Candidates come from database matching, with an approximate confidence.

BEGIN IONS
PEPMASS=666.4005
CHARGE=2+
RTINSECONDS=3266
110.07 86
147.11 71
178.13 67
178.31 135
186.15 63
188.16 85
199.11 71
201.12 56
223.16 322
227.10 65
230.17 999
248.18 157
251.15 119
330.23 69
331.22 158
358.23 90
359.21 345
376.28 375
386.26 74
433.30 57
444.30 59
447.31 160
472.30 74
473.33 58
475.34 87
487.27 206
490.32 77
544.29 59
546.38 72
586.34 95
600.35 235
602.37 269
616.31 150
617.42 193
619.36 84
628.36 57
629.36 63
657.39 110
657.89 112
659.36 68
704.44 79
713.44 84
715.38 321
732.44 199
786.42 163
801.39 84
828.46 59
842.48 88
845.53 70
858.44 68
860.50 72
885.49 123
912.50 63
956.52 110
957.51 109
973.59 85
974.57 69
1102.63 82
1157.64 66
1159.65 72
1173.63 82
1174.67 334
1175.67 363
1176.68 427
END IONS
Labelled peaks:
376.28: y1 +K(+229.16)
447.31: y2 +A
546.38: y3 +V
617.42: y4 +A
732.44: y5 +D
860.50: y6 +Q
973.59: y7 +I
359.21: b1 +(+229.16)-E
472.30: b2 +I
600.35: b3 +Q
715.38: b4 +D
786.42: b5 +A
885.49: b6 +V
956.52: b7 +A
331.22: a1
444.30: a2
657.39: precursor-H2O^2+
657.89: precursor-NH3^2+
230.17: tag ion
Assignment: (+229.16)-EIQDAVAK(+229.16), probability 99%
PTMs: a TMT 6/10/11-plex tag on the N-terminus and a TMT 6/10/11-plex tag on K8 | Formula: C53[13C]8H104N12[15N]2O18 | Bonds covered: 7 of 7 | Source protein: Antigen peptide transporter 2 (Tap2, P36371) | Residues: 319-326

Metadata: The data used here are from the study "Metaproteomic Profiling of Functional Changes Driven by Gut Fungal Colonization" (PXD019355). Sample organism: Mus musculus. Experimental condition: material: jejunal tissue. The digestion used trypsin. For these measurements the instrument was Orbitrap Fusion Lumos and fragmentation was done by HCD.